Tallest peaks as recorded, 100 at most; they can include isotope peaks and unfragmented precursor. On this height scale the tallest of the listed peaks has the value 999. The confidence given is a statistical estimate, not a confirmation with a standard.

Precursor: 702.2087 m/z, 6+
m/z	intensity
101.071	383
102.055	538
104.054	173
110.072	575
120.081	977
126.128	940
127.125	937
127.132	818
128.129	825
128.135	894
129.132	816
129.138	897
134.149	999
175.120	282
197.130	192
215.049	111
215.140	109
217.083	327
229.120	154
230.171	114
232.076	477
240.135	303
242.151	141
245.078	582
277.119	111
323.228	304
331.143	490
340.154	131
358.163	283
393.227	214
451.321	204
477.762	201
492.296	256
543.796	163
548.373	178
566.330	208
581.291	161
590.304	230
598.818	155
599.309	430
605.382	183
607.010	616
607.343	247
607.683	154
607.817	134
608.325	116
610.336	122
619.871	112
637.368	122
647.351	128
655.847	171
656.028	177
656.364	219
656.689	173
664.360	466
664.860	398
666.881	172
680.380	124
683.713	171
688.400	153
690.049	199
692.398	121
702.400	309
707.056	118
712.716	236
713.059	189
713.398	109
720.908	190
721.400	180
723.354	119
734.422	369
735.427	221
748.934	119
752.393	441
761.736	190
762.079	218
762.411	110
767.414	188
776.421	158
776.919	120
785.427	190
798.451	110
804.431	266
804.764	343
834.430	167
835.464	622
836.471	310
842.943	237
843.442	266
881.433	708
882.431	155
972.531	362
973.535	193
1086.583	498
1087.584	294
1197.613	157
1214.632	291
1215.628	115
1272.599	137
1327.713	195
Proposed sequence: [+304.2071]-AC[+57.0215]VIHGTDLK[+304.2071]DFTSEQIDEILQNHTEIVFAR
Probability correct: 0.99
Mods: a TMTpro tag on the N-terminus, carbamidomethylation on C2 and a TMTpro tag on K10
Molecular formula: C173[13C]14H297N45[15N]4O58S
Backbone bonds with an ion: 17 of 30
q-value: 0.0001
Source protein: Sodium/potassium-transporting ATPase subunit alpha-3 (Atp1a3, Q6PIC6)
Protein's organism: Mus musculus
Observed mass: 4207.209 Da
Assignments: imm. Q (101.071), imm. E (102.055), imm. H (110.072), imm. F (120.081), tag reporter (126.128), tag reporter (127.125), tag reporter (127.132), tag reporter (128.129), tag reporter (128.135), tag reporter (129.132), tag reporter (129.138), tag reporter (134.149), y1 (175.120), int(TD) (217.083), int(DL) (229.120), int(QI) (242.151), int(DE) (245.078), int(IDE-18) (340.154), int(IDE) (358.163), y3 (393.227), y8-18^2 (477.762), y4 (492.296), y9^2 (543.796), y10-18^2 (598.818), y10-17^2 (599.309), y5 (605.382), b11^3 (607.010), b11^3 13C (607.343), b11^3 13C2 (607.683), y10^2 (607.817), y11-17^2 (655.847), b12^3 (656.028), b12^3 13C (656.364), y11^2 (664.360), y11^2 13C (664.860), y12^2 (720.908), y6 (734.422), y6 13C (735.427), b15^3 (761.736), y13-18^2 (776.421), y13-18^2 13C (776.919), y13^2 (785.427), b16^3 (804.431), b16^3 13C (804.764), y14-17^2 (834.430), y7 (835.464), y7 13C (836.471), y14^2 (842.943), y14^2 13C (843.442), y8 (972.531), y8 13C (973.535), y9 (1086.583), y9 13C (1087.584), y10-17 (1197.613), y10 (1214.632), y10 13C (1215.628), y11 (1327.713)

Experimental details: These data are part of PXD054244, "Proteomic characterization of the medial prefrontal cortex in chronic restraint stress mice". The material is from Mus musculus. Recorded for this sample: material: medial prefrontal cortex. Proteins were proteolysed with trypsin. Mass spectrometer used: Orbitrap Fusion Lumos.